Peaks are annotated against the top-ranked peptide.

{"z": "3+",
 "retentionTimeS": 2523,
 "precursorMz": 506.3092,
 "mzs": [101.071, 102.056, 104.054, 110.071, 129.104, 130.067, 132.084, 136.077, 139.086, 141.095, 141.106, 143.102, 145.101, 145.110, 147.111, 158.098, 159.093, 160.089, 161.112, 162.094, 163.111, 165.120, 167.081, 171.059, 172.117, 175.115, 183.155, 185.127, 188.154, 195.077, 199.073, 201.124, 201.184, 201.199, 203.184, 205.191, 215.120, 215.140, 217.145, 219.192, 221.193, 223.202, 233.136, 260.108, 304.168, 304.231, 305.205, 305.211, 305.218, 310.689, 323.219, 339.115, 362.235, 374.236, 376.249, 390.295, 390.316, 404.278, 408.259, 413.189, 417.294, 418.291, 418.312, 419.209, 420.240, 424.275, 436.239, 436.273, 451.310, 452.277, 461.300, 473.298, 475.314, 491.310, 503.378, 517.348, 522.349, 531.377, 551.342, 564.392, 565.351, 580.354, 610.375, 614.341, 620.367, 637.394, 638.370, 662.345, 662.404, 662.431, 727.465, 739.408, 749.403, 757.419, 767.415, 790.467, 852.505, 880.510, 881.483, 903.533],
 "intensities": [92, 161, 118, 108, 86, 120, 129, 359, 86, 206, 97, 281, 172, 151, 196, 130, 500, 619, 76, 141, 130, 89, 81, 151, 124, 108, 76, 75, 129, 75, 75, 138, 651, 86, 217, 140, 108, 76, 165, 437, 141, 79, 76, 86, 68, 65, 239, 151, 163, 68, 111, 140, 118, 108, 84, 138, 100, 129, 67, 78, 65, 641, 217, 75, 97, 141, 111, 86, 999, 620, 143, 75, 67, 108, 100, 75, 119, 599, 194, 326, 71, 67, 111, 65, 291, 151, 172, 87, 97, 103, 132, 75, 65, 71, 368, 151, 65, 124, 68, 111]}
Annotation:
mz,ion
451.310,y1
564.392,y2
727.465,y3
418.291,b1
531.377,b2
662.431,b3
790.467,b4
390.295,a1
503.378,a2
101.071,immonium Q
104.054,immonium M
136.077,immonium Y
305.211,whole tag
Best match: (itraq8)-LIMQYLK(itraq8) (strong)
PTMs: an iTRAQ 8-plex tag on the N-terminus and an iTRAQ 8-plex tag on K7; Formula: C57[13C]14H121N15[15N]2O16S; Theoretical neutral mass: 1515.9308 Da; Share of listed intensity explained: 24%; Bonds covered: 6 of 6; Species: Mus musculus; Precursor neutral mass: 1515.906 Da

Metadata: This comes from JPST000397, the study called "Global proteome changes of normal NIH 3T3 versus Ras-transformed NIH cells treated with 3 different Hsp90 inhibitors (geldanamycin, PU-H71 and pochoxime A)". In terms of species, the sample is from Mus musculus. Conditions of this sample: material: cultured fibroblast cells; time: 24 h treatment; medium: DMEM with 10% fetal bovine serum; mixed in run: normal NIH-3T3 and Ras-transformed NIH-3T3 cells treated with vehicle (DMSO), geldanamycin, PU-H71 or pochoxime A. Enzyme used for proteolysis: trypsin. Mass spectrometer used: TripleTOF 5600.